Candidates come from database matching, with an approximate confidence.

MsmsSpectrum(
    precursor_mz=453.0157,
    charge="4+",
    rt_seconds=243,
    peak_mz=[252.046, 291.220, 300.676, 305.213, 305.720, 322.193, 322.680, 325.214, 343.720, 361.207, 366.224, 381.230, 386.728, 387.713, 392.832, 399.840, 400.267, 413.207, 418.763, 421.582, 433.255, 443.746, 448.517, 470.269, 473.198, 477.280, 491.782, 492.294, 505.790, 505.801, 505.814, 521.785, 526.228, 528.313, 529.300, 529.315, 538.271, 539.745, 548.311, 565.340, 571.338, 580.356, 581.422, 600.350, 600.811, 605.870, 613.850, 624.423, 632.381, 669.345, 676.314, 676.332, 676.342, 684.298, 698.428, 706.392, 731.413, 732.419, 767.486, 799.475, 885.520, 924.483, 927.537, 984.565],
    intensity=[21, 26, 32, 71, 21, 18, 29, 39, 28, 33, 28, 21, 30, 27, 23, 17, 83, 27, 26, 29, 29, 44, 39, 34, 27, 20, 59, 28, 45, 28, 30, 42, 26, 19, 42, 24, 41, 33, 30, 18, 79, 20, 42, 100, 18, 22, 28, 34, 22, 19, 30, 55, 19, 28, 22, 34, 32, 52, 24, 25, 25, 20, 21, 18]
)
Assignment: PKRKVSADGAAKAEPKR, almost certain
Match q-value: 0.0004 | From protein: Non-histone chromosomal protein HMG-14 (Hmgn1, P18608) | Taxon: Mus musculus | Precursor neutral mass: 1808.034 Da | Order not shown by the fragments: K2-V5, S6-A7, P15-R17
Explained peaks: [(300.676, "y5++"), (305.213, "b5++"), (361.207, "b11+++"), (400.267, "y3+"), (433.255, "b8-NH3++"), (448.517, "parent-H2O++++"), (470.269, "b9++"), (505.790, "b10++"), (521.785, "y10++"), (529.315, "y4+"), (571.338, "y16+++"), (600.350, "y5+"), (600.811, "y12++"), (767.486, "b7+"), (799.475, "y7+"), (927.537, "y9+")]

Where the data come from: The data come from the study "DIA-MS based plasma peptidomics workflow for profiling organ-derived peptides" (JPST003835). The biological material was derived from Mus musculus. Sample conditions: material: liver; extract: endogenous peptide extract. Which protease was used? None; the peptides were measured undigested. Spectra from timsTOF HT.